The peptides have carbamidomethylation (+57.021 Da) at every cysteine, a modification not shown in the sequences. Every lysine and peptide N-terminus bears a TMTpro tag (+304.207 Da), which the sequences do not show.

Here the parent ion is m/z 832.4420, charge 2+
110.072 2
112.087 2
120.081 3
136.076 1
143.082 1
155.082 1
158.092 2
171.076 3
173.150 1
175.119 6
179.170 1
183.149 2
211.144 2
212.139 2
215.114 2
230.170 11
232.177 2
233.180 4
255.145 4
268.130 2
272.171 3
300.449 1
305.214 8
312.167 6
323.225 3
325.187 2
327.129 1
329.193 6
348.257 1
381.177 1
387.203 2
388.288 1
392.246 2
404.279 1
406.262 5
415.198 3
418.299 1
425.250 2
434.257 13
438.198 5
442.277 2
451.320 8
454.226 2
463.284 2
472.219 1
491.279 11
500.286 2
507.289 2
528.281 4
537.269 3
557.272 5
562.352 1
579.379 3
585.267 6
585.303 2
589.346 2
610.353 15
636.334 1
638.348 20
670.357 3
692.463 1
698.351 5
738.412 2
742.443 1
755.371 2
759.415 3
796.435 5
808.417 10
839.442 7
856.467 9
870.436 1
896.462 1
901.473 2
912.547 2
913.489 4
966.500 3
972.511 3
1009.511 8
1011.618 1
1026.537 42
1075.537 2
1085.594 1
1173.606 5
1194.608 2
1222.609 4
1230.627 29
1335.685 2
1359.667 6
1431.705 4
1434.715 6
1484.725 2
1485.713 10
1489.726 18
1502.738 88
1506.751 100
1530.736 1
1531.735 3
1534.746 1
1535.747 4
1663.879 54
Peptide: EGFP[Oxidation]GPP[Oxidation]GFIGPR - 75%
Measured neutral mass: 1662.869 Da
Interpreted peaks: 112.09 = Imm-R-NH3; 120.08 = Imm-F; 158.09 = y1-NH3; 175.12 = y1; 255.15 = y2-NH3; 268.13 = internal-P[Oxidation]GP; 272.17 = y2; 305.21 = cleaved tag; 312.17 = y3-NH3; 329.19 = y3; 381.18 = internal-P[Oxidation]GPP[Oxidation]; 406.26 = a1; 415.20 = internal-FP[Oxidation]GP; 425.25 = y4-NH3; 434.26 = b1; 438.20 = internal-P[Oxidation]GPP[Oxidation]G; 442.28 = y4; 463.28 = a2; 491.28 = b2; 528.28 = internal-PP[Oxidation]GFI; 585.27 = internal-P[Oxidation]GPP[Oxidation]GF; 585.30 = internal-PP[Oxidation]GFIG; 589.35 = y5; 610.35 = a3; 638.35 = b3; 759.42 = y7; 808.42 = b5; 839.44 = y8-NH3; 856.47 = y8; 896.46 = y9-NH3; 913.49 = y9; 1009.51 = y10-NH3; 1026.54 = y10; 1075.54 = b8; 1173.61 = y11; 1194.61 = a9; 1222.61 = b9; 1230.63 = y12; 1335.69 = b10; 1663.88 = precursor

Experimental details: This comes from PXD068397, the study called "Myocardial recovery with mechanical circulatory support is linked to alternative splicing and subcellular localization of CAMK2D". Sample source (organism): Homo sapiens. The peptides come from proteins digested with trypsin. Acquisition was done on Q Exactive HF-X. Fragments with a clear isotope pattern were recalculated as singly charged ions.